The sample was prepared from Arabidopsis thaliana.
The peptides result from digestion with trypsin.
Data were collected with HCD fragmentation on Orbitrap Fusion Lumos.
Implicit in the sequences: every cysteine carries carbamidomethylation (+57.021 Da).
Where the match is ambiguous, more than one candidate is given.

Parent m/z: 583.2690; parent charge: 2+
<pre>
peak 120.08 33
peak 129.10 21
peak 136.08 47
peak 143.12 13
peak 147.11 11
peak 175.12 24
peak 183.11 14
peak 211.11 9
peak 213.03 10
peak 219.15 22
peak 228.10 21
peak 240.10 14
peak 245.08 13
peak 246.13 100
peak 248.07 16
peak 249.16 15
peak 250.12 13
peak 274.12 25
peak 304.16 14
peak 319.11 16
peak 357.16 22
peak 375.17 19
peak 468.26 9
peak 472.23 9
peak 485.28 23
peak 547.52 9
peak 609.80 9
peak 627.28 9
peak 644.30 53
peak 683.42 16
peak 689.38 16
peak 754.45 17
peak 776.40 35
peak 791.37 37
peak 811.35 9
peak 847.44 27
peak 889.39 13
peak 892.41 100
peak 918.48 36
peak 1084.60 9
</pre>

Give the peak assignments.
120.08 Imm-F, 175.12 y(1), 246.13 a(2), 274.12 b(2), 304.16 y(2), 357.16 b(3)-H2O, 375.17 b(3), 644.30 y(6), 791.37 y(7), 892.41 y(8)

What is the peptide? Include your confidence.
CLTFGGPEER
Probability: 0.99
Lower-ranked matches: nothing close